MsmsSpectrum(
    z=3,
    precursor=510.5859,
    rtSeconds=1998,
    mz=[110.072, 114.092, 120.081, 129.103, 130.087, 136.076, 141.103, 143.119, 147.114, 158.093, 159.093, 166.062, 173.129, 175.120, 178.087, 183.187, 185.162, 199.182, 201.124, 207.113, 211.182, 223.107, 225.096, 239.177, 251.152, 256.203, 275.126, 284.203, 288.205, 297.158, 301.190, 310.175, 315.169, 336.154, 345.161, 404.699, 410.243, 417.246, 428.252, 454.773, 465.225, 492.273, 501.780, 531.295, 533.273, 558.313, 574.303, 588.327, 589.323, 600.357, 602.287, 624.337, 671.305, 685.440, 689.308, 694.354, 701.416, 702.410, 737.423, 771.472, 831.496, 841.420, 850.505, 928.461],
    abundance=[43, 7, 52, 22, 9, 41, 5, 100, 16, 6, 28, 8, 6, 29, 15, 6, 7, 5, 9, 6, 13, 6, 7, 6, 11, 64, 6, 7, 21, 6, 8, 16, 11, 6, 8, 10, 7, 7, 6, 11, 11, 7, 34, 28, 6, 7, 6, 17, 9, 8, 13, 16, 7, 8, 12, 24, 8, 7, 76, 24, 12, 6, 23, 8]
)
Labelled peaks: 120.081 = imm. F; 110.072 = imm. H; 136.076 = imm. Y; 175.120 = y1; 531.295 = y4; 159.093 = imm. W; 694.354 = y5; 288.205 = y2; 602.287 = b4; 689.308 = b5; 465.225 = b3; 345.161 = b5++; 928.461 = y7; 671.305 = b5-H2O; 417.246 = y3; 114.092 = a1; 336.154 = b5-H2O++; 841.420 = y6; 158.093 = y1-NH3
Peptide call: [+27.9949]-IWHHSFYNELR (confidence 85%)
Mods: formylation on the N-terminus | Theoretical neutral mass: 1528.7211 Da | Precursor error: +9.6 ppm | Matched intensity: 35% | Cleavages seen: 8 of 10 | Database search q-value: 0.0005

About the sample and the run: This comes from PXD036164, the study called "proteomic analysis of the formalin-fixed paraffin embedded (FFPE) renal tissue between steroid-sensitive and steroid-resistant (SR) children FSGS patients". The material is from Homo sapiens. Recorded for this sample: material: kidney biopsy, formalin-fixed paraffin-embedded; clinical group: focal segmental glomerulosclerosis (children). The digestion used trypsin. Instrument = Q Exactive HF; fragmentation = HCD.